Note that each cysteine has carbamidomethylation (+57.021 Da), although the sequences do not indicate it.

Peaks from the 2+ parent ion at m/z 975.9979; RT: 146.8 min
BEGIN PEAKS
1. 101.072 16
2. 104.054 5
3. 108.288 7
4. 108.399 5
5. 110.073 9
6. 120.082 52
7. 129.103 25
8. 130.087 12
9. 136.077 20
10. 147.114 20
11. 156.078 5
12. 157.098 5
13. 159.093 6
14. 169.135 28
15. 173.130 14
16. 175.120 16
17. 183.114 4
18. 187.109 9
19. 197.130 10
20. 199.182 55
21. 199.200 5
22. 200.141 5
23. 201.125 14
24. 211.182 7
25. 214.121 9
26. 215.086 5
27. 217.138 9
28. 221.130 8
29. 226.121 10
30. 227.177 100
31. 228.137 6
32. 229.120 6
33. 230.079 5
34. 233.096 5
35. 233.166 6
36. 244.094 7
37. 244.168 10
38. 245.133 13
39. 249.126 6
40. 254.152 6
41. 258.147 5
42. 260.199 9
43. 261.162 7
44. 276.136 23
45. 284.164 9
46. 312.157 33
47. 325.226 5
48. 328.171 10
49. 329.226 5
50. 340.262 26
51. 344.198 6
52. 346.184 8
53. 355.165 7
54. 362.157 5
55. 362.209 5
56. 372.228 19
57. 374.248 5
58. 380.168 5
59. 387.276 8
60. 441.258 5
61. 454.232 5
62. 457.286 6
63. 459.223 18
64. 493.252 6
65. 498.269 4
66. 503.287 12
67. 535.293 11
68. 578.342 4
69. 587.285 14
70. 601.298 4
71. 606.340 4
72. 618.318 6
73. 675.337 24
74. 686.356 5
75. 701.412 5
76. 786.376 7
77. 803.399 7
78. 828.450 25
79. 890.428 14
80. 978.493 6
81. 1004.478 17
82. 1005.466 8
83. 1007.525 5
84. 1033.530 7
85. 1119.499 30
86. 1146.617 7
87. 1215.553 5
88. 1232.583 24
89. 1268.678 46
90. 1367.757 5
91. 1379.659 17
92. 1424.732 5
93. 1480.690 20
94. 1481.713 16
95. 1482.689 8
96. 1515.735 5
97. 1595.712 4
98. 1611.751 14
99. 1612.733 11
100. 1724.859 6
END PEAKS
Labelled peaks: 147.114 [y_1 +K], 260.199 [y_2 +L], 503.287 [y_4 +NE], 618.318 [y_5 +D], 675.337 [y_6 +G], 803.399 [y_7 +Q], 890.428 [y_8 +S], 1004.478 [y_9 +N], 1119.499 [y_10 +D], 1232.583 [y_11 +L], 1379.659 [y_12 +F], 1480.690 [y_13 +T], 1611.751 [y_14 +M], 227.177 [b_2 +LL], 340.262 [b_3 +I], 129.103 [y_1-H2O], 130.087 [y_1-NH3], 786.376 [y_7-NH3], 1215.553 [y_11-NH3], 701.412 [b_6-H2O], 199.182 [a_2], 328.171 [int. IMT-H2O], 344.198 [int. TFL-H2O], 346.184 [int. IMT], 362.157 [int. MTF-H2O], 362.209 [int. TFL], 380.168 [int. MTF], 493.252 [int. IMTF], 101.072 [Imm-Q], 104.054 [Imm-M], 120.082 [Imm-F]
Top hit: LLIMTFLDNSQGDNELK
Confidence: near certain
PTMs: none
Elemental formula: C85H139N21O29S
Cleavages seen: 14 of 16
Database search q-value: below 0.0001
From protein: V-type proton ATPase subunit H (VMA13, A0A1D8PSX0)
Protein positions: 438-454
Taxon: Candida albicans
Order taken from the database: N14-E15

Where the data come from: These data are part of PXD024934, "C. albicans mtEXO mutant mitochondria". Sample: Candida albicans. Sample conditions: material: isolated mitochondria; extract: FASP trypsin digest. Digestion protease: trypsin. Instrument: LTQ Orbitrap Elite (fragmentation by HCD).